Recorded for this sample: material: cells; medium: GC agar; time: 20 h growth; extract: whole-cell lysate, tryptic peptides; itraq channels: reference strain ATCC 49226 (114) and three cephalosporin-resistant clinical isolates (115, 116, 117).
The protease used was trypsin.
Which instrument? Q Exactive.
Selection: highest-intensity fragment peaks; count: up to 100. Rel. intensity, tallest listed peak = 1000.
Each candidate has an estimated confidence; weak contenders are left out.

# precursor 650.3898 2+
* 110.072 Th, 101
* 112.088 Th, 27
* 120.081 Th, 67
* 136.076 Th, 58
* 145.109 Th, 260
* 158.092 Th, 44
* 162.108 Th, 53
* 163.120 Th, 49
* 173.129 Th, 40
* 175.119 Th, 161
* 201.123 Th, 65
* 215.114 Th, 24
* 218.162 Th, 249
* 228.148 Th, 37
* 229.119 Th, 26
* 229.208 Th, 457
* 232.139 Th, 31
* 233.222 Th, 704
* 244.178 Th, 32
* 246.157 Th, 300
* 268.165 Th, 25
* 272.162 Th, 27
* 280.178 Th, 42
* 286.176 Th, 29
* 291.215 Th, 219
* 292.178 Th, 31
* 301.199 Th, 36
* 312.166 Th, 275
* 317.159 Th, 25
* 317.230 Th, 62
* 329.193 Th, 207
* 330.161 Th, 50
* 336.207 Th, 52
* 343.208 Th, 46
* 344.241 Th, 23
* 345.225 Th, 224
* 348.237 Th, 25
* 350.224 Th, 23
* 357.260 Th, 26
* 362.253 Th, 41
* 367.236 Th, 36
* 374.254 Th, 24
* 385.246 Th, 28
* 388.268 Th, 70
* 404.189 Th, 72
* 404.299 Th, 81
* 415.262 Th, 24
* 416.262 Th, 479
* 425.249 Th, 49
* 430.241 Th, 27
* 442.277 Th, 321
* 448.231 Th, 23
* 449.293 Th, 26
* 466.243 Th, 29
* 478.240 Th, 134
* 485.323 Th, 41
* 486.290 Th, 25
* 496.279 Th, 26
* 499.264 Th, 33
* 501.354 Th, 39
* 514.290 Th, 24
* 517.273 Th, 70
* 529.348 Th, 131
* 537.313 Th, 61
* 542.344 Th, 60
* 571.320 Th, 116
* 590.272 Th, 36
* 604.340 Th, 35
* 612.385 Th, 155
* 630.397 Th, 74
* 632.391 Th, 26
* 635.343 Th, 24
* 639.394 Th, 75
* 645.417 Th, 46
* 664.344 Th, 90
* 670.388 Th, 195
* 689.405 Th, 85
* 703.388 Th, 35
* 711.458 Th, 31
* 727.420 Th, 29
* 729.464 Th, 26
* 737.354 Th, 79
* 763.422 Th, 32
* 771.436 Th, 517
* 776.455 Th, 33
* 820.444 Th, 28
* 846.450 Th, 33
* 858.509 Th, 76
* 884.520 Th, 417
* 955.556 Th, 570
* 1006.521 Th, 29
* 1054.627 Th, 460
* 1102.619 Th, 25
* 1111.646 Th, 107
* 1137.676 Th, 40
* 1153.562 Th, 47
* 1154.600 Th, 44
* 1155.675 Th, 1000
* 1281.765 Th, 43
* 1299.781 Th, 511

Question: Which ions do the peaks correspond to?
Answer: 175.12 [y1 +R]; 232.14 [y2 +G]; 329.19 [y3 +P]; 442.28 [y4 +L]; 571.32 [y5 +E]; 670.39 [y6 +V]; 771.44 [y7 +T]; 884.52 [y8 +L]; 955.56 [y9 +A]; 1054.63 [y10 +V]; 246.16 [b1 +(+144.10)-T]; 345.23 [b2 +V]; 416.26 [b3 +A]; 529.35 [b4 +L]; 630.40 [b5 +T]; 729.46 [b6 +V]; 858.51 [b7 +E]; 158.09 [y1-NH3]; 215.11 [y2-NH3]; 312.17 [y3-NH3]; 425.25 [y4-NH3]; 612.39 [b5-H2O]; 711.46 [b6-H2O]; 218.16 [a1]; 317.23 [a2]; 388.27 [a3]; 501.35 [a4]; 1299.78 [prec]; 173.13 [internal TV-CO]; 201.12 [internal TV]; 229.12 [internal VE]; 268.17 [internal LPG]; 286.18 [internal ALT]; 385.25 [internal VALT]; 112.09 [immonium R-NH3]; 145.11 [tag ion]

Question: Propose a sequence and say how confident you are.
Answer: (+144.10)-TVALTVELPGR (very strong)

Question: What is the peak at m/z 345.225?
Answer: m/z 345.225, ion b2, the first 2 residues (TV), charge 1+.